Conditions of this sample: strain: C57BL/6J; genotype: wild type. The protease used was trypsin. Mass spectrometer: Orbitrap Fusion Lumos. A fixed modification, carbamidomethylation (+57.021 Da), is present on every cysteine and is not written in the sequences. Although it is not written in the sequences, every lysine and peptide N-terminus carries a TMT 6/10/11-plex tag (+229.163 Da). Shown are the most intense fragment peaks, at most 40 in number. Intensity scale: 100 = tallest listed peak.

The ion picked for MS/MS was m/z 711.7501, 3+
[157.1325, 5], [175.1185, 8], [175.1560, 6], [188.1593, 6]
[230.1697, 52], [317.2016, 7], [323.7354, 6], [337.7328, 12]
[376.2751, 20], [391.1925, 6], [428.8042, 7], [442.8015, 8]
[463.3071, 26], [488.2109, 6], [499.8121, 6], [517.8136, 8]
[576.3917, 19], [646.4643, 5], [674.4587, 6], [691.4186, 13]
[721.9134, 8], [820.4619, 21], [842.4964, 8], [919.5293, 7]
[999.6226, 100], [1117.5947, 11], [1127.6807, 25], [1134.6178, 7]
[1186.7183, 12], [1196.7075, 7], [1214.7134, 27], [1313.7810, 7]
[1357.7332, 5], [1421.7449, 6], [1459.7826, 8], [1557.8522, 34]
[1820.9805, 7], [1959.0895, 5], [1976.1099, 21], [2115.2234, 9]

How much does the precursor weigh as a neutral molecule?
Applying (m/z − 1.00728) × 3 yields 2132.228 Da.

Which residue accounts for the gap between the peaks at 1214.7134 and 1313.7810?
A residue mass of 99.0684, that of valine (V), matches the observed gap of 99.0676.

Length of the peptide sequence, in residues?
13 residues in total.

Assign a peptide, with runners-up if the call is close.
SKPLDQSVEDLSK
P(correct): 0.99

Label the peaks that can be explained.
230.1697: intact tag
317.2016: b1
337.7328: b2++
376.2751: y1
442.8015: b4++
463.3071: y2
576.3917: y3
646.4643: a2
674.4587: b2
691.4186: y4
721.9134: b9++
820.4619: y5
919.5293: y6
999.6226: b5
1117.5947: y8-NH3
1127.6807: b6
1134.6178: y8
1186.7183: a7
1196.7075: b7-H2O
1214.7134: b7
1313.7810: b8
1459.7826: y11
1557.8522: b10

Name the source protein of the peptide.
Formin-like protein 1 (Fmnl1, Q9JL26), residues 178 to 190.

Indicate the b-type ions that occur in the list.
b1, b2, b4, b5, b6, b7, b8, b9 and b10.